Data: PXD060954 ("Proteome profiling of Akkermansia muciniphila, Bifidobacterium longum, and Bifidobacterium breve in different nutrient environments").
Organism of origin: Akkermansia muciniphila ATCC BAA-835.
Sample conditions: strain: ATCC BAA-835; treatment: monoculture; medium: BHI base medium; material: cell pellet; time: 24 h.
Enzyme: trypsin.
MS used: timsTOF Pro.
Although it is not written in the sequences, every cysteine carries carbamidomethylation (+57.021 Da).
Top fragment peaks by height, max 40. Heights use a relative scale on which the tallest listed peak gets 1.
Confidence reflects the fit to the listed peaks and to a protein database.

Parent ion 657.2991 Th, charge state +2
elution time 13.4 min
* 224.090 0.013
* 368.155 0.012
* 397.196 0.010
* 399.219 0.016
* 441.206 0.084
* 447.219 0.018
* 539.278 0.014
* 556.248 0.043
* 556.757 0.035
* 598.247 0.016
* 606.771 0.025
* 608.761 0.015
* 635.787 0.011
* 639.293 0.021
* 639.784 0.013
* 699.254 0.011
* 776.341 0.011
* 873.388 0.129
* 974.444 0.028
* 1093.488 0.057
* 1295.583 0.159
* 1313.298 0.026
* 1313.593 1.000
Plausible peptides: {"TTHTPEEAGNEK": "99%"}
Modifications: none
Error: -4.5 ppm
Share of listed intensity explained: 79%
Backbone bonds with an ion: 6 of 11
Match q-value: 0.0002
Protein: Alpha-glucan phosphorylase (Amuc_0235, B2UMC9)
Organism: Akkermansia muciniphila
Order taken from the database: E6-A8, G9-K12
Fragment ions:
b4	441.206
y4	447.219
y10²⁺	556.248
y11²⁺	606.771
y7	776.341
y8	873.388
y9	974.444
y10-H2O	1093.488
parent	1313.593